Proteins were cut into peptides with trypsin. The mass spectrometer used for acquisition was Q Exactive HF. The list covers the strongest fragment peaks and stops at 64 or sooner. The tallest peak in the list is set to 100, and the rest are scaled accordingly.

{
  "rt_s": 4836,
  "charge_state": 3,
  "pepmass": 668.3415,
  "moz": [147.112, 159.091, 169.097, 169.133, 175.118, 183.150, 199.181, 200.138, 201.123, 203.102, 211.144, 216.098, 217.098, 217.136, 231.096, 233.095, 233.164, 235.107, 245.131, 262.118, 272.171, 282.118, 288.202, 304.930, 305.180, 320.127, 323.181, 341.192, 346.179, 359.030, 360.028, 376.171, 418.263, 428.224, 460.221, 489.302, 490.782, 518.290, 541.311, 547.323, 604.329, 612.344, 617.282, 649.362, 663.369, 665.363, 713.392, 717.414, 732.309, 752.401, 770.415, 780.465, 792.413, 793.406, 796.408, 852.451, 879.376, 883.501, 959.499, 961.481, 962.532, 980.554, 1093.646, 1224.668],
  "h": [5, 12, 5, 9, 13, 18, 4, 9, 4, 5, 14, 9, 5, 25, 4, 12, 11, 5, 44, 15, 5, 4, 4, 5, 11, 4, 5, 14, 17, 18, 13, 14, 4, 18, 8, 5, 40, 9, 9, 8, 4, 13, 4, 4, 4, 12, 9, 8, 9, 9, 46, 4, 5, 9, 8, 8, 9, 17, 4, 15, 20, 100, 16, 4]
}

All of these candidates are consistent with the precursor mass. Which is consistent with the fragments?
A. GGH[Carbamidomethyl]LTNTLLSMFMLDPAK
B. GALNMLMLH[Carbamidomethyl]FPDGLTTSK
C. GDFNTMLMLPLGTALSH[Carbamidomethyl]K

Option C.

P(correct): 90%
Fragment ions: y1 147.112; internal LP-CO 183.150; internal LS 201.123; internal LP 211.144; internal NT 216.098; internal ML-CO 217.136; internal TM 233.095; internal ML 245.131; internal FN 262.118; internal SH[Carbamidomethyl] 282.118; b3 320.127; y2-H2O 323.181; y2 341.192; internal TML 346.179; internal MLM 376.171; y3 428.224; internal NTML 460.221; y9++ 490.782; y4 541.311; y10++ 547.323; y11-NH3++ 604.329; y5 612.344; y6 713.392; y7-H2O 752.401; y7 770.415; y8 883.501; y9-H2O 962.532; y9 980.554; y10 1093.646; y11 1224.668